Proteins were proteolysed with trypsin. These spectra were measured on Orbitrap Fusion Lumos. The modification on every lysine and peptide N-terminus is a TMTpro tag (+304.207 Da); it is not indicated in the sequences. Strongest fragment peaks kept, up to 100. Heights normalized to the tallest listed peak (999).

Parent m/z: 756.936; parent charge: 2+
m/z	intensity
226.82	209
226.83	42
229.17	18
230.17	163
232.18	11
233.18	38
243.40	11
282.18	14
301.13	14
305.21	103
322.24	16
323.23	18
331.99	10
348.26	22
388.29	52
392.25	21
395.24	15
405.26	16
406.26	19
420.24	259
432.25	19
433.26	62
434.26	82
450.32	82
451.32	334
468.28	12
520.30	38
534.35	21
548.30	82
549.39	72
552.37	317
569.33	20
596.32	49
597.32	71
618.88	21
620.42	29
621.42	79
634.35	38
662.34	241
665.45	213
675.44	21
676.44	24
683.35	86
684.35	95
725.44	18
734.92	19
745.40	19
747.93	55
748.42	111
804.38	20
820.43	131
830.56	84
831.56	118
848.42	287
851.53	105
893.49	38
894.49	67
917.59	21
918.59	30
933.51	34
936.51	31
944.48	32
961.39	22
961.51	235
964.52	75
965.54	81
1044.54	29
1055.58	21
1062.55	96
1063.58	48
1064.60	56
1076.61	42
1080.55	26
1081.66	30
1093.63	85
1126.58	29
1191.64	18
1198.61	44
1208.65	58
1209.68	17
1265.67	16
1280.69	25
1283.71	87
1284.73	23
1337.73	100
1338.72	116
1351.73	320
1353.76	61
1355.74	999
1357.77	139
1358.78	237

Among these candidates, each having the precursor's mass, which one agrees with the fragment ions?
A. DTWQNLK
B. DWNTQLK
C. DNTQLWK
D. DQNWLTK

D
Matched b and y ions: 4 for A, 4 for B, 4 for C and 11 for D.

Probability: 99%
Fragment assignments: 451.32 (y1) | 552.37 (y2) | 848.42 (b4) | 420.24 (b1) | 662.34 (b3) | 961.51 (b5) | 665.45 (y3) | 820.43 (a4) | 748.42 (parent-NH3^2+) | 851.53 (y4) | 305.21 (cleaved tag) | 1062.55 (b6) | 1093.63 (y6) | 548.30 (b2) | 747.93 (parent-H2O^2+) | 1076.61 (y6-NH3) | 520.30 (a2) | 634.35 (a3) | 933.51 (a5) | 944.48 (b5-NH3) | 1044.54 (b6-H2O) | 534.35 (y2-H2O) | 392.25 (a1)